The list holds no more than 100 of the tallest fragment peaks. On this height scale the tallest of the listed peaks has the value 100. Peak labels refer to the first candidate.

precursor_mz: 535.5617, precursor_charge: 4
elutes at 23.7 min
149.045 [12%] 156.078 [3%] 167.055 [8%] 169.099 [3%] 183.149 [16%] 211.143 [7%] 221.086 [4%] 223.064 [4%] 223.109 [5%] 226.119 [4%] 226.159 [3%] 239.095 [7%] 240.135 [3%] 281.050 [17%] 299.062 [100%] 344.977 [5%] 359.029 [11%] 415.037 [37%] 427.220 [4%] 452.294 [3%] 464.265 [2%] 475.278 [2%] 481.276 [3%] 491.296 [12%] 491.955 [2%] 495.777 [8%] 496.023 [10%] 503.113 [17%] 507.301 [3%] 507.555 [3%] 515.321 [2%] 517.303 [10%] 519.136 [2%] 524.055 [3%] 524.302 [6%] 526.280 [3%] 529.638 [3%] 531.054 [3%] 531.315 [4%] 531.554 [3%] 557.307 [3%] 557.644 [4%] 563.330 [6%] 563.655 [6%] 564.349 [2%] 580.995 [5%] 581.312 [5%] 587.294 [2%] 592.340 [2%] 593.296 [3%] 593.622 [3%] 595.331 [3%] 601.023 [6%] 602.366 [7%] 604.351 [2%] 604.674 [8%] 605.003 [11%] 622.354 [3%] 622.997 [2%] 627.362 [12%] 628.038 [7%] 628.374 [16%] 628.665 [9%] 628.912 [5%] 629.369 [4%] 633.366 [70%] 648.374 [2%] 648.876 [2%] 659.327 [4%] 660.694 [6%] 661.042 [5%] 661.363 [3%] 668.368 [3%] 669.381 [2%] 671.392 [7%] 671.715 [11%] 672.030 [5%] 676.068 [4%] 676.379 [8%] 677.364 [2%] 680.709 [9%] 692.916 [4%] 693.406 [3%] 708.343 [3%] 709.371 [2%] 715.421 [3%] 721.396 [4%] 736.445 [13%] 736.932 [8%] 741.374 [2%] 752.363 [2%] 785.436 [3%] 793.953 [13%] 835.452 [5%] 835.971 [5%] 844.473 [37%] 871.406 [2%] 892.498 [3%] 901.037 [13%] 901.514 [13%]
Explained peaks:
mz,ion
515.32,y(5)
602.37,y(6) +S
564.35,y(10) 2+
692.92,y(12) 2+ +EK
736.45,y(13) 2+ +S
491.30,y(13) 3+
793.95,y(14) 2+ +D
529.64,y(14) 3+
844.47,y(15) 2+ +T
563.33,y(15) 3+
601.02,y(16) 3+ +L
633.37,y(17) 3+ +P
475.28,y(17) 4+
676.07,y(18) 3+ +K
507.30,y(18) 4+
452.29,b(4)
668.37,b(6) +TD
648.88,b(11) 2+
627.36,b(16) 3+
785.44,y(14)-NH3 2+
835.97,y(15)-NH3 2+
892.50,y(16)-NH3 2+
531.05,p-H2O 4+
531.32,p-NH3 4+
427.22,int PLTD
507.56,y(18) 4+ isotope
Proposed sequence: [Acetyl]-AKPLTDSEKRKQISVRGLA
Confidence: high
Modified residues: acetylation on the N-terminus
Formula: C92H163N29O29
Calculated monoisotopic mass: 2138.2172 Da
Matched intensity: 29%
Bonds covered: 12 of 18
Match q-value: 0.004
Protein match: Glycogen phosphorylase, brain form (PYGB, P11216)
Taxon: Homo sapiens
Precursor neutral mass: 2138.218 Da

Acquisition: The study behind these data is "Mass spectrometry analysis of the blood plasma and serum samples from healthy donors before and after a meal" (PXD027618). The sample was taken from Homo sapiens. Healthy donors gave serum before a meal and 3, 5, 7 and 9 h after a meal to follow how microbiota-derived (non-human) peptides in the bloodstream change over time after food intake. Serum peptidomes were searched against a combined human and human-microbiota protein database. The peptides were analyzed without enzymatic digestion. Run on Q Exactive HF.